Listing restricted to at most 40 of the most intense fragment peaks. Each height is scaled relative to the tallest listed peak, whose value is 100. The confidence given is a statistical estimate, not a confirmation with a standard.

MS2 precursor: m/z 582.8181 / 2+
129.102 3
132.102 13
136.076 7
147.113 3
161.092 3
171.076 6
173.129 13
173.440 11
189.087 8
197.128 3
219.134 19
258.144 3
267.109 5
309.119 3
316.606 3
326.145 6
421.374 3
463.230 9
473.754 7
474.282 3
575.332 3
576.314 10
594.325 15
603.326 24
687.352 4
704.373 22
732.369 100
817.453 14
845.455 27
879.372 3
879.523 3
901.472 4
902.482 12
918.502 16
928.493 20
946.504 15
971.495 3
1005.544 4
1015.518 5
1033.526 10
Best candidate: RIFGEEITSL
Est. probability: 99%
Runners-up: none found
Mods: none; Precursor mass error: +2.6 ppm; Intensity explained: 72%; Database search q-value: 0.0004; Species: Homo sapiens; Neutral mass: 1163.622 Da; Residues the ladder does not order: R1-G4
Fragment annotation:
132.102	y1
219.134	y2
474.282	b4
603.326	b5
732.369	b6
845.455	b7
946.504	b8
473.754	b8++
1033.526	b9
928.493	b8-H2O
1015.518	b9-H2O
575.332	a5
704.373	a6
817.453	a7
918.502	a8
1005.544	a9
161.092	internal-TS-CO
171.076	internal-TS-H2O
189.087	internal-TS

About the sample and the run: Species of origin: Homo sapiens. Was there a digestion step? No, the peptides were measured without protease treatment. The data come from Orbitrap Fusion.